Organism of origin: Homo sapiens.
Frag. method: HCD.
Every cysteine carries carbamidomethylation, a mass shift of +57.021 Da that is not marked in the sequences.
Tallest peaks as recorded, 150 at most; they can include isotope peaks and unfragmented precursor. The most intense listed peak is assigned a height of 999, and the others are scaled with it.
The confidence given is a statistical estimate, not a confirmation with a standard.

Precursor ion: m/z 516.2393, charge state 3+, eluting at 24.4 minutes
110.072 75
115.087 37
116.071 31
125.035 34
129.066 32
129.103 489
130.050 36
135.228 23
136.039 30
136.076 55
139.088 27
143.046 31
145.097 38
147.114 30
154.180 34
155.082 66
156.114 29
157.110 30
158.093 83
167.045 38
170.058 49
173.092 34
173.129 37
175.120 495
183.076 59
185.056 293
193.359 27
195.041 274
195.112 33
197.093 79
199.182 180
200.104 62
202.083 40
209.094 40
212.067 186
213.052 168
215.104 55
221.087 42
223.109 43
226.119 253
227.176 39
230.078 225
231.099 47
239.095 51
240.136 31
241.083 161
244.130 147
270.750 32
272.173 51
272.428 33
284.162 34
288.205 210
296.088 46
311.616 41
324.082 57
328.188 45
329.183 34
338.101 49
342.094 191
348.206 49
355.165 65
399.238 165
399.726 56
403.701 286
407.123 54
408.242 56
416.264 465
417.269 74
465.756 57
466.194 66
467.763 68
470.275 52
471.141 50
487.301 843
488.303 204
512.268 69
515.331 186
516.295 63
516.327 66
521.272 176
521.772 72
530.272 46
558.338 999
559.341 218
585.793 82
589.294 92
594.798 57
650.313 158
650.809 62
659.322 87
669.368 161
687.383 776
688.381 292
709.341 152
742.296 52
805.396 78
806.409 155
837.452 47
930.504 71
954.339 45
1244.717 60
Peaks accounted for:
- y(5), 558.338
- y(4), 487.301
- y(6), 687.383
- y(1), 175.120
- y(3), 416.264
- y(6) iso1, 688.381
- b(2), 230.078
- y(5) iso1, 559.341
- y(2), 288.205
- y(4) iso1, 488.303
- b(3)-NH3, 342.094
- b(2)-H2O, 212.067
- y(9)-H2O 2+, 521.272
- b(2)-NH3, 213.052
- y(3)-NH3, 399.238
- y(6)-H2O, 669.368
- y(11)-H2O 2+, 650.313
- internal-DK, 244.130
- y(11) 2+, 659.322
- y(1)-NH3, 158.093
- y(10)-H2O 2+, 585.793
- y(3) iso1, 417.269
- y(9)-H2O 2+ iso1, 521.772
- y(8), 930.504
- internal-AQ, 200.104
- y(11)-H2O 2+ iso1, 650.809
- y(10) 2+, 594.798
- y(8) 2+, 465.756
- y(7) 2+, 408.242
- y(7)-NH3 2+, 399.726
- y(4)-NH3, 470.275
- b(4)-NH3, 471.141
- a(2), 202.083
- internal-KEA, 329.183
- y(1)-H2O, 157.110
Interpretation: DNEEEDKEAAQLR, probability 0.99
Mods: none; Molecular formula: C61H99N19O28; Calculated monoisotopic mass: 1545.6907 Da; Mass error: +3.5 ppm; Explained intensity: 58%; Backbone bonds with an ion: 10 of 12; Species: Homo sapiens; Residues whose order the peaks leave open: D1-N2